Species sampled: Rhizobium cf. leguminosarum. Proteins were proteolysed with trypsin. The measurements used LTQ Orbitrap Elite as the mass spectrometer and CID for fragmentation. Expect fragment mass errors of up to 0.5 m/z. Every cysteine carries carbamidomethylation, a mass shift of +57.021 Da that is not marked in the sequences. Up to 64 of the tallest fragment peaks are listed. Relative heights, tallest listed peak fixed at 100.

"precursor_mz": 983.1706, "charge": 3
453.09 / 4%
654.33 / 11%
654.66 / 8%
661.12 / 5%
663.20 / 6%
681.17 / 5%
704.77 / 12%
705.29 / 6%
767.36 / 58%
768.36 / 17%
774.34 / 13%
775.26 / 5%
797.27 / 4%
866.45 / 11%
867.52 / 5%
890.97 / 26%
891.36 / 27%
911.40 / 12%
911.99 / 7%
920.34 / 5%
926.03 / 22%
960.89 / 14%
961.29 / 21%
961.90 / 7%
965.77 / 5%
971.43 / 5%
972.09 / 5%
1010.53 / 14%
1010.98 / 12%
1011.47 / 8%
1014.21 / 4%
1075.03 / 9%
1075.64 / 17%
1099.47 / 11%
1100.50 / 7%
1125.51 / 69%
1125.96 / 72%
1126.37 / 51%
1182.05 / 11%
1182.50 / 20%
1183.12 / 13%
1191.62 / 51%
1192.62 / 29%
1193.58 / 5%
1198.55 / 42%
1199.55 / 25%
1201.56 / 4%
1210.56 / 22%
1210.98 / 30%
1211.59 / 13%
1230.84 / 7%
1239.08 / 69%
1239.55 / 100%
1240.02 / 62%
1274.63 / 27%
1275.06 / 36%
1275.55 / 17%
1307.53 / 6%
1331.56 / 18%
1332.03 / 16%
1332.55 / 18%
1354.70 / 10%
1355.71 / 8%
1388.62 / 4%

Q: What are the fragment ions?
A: b5-H2O 453.09, y12^2 654.33, y13^2 or b15-H2O^2 704.77, y15^2 797.27, y17^2 or b10-NH3 911.40, y27^3 926.03, y18^2 961.29, y20^2 1075.03, y21^2 1125.96, y22^2 1182.50, y23-H2O^2 1201.56, y11 1210.56, y23^2 1210.98, y24^2 1239.55, y25^2 1275.06, y12 1307.53, y26^2 1331.56

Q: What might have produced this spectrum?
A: ATLNAGGITEVVNDAITPGDKDFSALTTR - 0.99

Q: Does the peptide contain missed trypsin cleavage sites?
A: 1, after K21.